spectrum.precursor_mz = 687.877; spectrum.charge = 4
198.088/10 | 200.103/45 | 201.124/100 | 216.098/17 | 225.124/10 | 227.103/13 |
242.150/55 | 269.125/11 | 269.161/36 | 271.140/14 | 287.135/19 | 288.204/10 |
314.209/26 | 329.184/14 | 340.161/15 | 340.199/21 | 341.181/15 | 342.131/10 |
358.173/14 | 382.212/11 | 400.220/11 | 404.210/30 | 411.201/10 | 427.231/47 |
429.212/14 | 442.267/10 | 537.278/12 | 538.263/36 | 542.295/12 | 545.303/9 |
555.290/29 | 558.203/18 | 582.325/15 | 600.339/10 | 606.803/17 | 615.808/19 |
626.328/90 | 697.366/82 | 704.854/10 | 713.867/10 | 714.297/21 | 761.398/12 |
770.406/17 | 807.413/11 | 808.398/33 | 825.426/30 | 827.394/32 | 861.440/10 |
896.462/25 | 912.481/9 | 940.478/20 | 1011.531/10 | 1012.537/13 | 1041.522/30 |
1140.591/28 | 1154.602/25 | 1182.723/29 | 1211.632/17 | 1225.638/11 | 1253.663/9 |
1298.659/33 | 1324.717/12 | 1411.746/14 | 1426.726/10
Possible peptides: {"SIIQSAVTLLRPEDSELAQAAQSAIH": "confident"}
Mods: none
Bonds covered: 13 of 25
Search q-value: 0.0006
Termini: one end was not made by the enzyme
Order taken from the database: S1-I2, S5-A6, V7-R11, P12-L17, I25-H26
Assigned peaks: 198.088 = int. QS-H2O; 200.103 = int. AQ; 201.124 = b2; 216.098 = int. QS; 227.103 = int. PE; 242.150 = int. IQ; 269.125 = int. QSA-H2O; 269.161 = y2; 271.140 = int. AQA; 287.135 = int. QSA; 314.209 = b3; 329.184 = int. IQS; 340.199 = y3; 342.131 = int. PED; 358.173 = int. AAQS; 400.220 = int. IQSA; 404.210 = y8-H2O++; 427.231 = y4; 442.267 = b4; 537.278 = y5-H2O; 538.263 = y5-NH3; 555.290 = y5; 558.203 = int. PEDSE; 582.325 = b6-H2O; 600.339 = b6; 626.328 = y6; 697.366 = y7; 807.413 = y8-H2O; 808.398 = y8-NH3; 825.426 = y8; 896.462 = y9; 1182.723 = b11

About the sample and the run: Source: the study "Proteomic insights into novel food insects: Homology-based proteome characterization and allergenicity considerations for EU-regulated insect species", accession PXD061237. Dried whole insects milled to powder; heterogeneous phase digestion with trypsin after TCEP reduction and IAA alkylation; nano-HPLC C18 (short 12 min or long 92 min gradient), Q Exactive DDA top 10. The sample: material: dried whole insect powder. The peptides result from digestion with trypsin. Spectra from Q Exactive HF.